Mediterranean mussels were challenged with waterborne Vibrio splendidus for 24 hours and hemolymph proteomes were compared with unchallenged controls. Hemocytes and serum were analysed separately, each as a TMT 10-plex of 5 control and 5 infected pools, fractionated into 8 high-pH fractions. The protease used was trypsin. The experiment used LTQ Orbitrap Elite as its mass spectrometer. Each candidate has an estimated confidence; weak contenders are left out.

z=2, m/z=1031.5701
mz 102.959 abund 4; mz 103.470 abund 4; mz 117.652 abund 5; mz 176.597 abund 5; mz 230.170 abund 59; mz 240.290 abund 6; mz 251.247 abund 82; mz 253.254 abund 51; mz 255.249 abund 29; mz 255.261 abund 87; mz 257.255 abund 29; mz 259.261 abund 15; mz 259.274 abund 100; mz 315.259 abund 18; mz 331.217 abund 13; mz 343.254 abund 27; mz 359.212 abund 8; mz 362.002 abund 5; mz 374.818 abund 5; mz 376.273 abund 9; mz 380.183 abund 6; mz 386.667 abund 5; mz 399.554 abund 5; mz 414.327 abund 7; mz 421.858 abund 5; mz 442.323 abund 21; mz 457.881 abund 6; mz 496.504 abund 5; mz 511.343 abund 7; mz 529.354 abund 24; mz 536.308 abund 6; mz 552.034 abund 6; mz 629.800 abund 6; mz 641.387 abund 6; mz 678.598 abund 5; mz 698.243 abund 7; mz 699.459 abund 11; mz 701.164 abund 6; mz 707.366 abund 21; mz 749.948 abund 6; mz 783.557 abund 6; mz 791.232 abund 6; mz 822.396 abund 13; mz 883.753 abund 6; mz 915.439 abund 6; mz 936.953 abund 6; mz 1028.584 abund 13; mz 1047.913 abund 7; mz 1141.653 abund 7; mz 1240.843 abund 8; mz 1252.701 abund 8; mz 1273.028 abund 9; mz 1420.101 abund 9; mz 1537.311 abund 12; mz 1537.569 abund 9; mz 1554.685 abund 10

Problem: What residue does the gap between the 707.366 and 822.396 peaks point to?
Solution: The gap amounts to 115.030; the matching residue is aspartate (D) at residue mass 115.027.

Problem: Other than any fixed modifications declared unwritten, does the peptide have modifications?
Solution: Yes. To report: a TMT 6/10/11-plex tag on the N-terminus, carbamidomethylation on C14 and a TMT 6/10/11-plex tag on K15.

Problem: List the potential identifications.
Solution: (+229.16)-LVSIGAEEIVDGNC(+57.02)K(+229.16) (prob. 0.99)

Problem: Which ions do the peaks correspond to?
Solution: 376.273 y1, 536.308 y2, 707.366 y4, 822.396 y5, 343.254 b1, 442.323 b2, 529.354 b3, 699.459 b5, 1028.584 b8, 1141.653 b9, 511.343 b3-H2O, 315.259 a1, 414.327 a2, 230.170 tag ion

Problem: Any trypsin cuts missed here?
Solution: Zero missed sites.

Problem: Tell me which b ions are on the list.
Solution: b1, b2, b3, b5, b8 and b9.